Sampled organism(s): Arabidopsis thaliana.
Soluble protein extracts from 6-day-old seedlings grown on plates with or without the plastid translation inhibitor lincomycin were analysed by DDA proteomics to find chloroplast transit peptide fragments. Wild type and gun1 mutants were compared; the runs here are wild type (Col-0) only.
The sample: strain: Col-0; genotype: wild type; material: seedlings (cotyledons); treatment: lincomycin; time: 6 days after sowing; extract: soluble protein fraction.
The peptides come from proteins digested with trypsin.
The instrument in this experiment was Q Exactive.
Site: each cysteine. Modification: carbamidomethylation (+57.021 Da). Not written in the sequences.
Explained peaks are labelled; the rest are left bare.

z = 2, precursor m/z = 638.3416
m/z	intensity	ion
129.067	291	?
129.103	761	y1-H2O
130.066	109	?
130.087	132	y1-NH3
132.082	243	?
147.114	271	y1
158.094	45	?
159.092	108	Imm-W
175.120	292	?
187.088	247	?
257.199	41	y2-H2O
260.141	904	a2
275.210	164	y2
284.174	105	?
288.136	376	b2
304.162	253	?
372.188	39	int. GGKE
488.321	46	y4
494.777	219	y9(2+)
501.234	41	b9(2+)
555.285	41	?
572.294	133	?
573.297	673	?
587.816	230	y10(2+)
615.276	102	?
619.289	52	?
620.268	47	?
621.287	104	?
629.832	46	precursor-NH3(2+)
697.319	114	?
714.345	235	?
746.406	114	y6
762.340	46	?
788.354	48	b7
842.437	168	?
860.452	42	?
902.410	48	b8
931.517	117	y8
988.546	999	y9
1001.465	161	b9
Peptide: TWGGKEENVKK
Posterior probability: 0.99
Lower-ranked matches: none found
Calculated monoisotopic mass: 1274.6619 Da; Precursor error: +5.3 ppm; Explained intensity: 59%; Bonds covered: 8 of 10; Protein: Fructose-bisphosphate aldolase 6, cytosolic (FBA6, Q9SJQ9); Neutral mass: 1274.669 Da